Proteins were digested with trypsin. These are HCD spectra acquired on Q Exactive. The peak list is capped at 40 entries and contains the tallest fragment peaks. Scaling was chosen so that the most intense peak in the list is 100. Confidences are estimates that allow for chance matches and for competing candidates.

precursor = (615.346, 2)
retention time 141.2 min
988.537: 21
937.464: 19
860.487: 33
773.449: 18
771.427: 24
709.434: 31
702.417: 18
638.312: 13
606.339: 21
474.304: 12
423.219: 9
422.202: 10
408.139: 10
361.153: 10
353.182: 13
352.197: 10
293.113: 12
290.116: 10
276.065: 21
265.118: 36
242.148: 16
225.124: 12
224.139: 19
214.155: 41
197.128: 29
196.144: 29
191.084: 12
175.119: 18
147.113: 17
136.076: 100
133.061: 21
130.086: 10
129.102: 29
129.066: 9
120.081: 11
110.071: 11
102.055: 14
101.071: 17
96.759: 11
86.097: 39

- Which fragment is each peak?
  175.119 is y1; 474.304 is y4; 702.417 is y6; 773.449 is y7; 860.487 is y8; 988.537 is y9; 242.148 is b2; 224.139 is b2-18; 225.124 is b2-17; 352.197 is b3-18; 353.182 is b3-17; 101.071 is a1; 214.155 is a2; 606.339 is precursor-18^2; 86.097 is L/I immonium; 102.055 is E immonium

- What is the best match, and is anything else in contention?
  QIQSAVEIVSR
Reliability: 99%

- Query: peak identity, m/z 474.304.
  The ion at m/z 474.304 is y4, corresponding to the last 4 residues (IVSR), charge 1+.

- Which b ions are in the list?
  b2.

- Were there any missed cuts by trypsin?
  Missed cleavages: none.

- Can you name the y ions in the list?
  y1, y4, y6, y7, y8 and y9.